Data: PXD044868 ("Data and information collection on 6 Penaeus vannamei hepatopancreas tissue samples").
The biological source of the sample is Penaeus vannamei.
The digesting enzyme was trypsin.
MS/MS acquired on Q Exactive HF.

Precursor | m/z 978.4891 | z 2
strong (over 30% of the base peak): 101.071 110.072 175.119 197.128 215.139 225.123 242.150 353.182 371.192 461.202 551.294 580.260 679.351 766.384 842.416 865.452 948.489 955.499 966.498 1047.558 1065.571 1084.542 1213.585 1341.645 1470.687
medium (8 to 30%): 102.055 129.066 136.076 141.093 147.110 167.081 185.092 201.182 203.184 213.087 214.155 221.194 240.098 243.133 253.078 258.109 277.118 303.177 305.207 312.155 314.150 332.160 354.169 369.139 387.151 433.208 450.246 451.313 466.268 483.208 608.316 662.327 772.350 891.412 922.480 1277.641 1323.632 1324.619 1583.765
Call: [iTRAQ8plex]-SSESAVTVPDVPSFET (confidence 99%)
Mods: an iTRAQ 8-plex tag on the N-terminus
Formula: C78[13C]7H134N19[15N]O32
Calculated monoisotopic mass: 1954.9678 Da
Precursor mass error: -2.1 ppm
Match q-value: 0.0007
Peak assignments:
y1-H2O: 102.055
VPD internal: 312.155
PSF-H2O internal: 314.150
PSF internal: 332.160
PSFE internal: 461.202
y4: 483.208
y5: 580.260
b3: 608.316
b5: 766.384
b6: 865.452
y8: 891.412
b7-H2O: 948.489
b7: 966.498
b8-H2O: 1047.558
b8: 1065.571
b10: 1277.641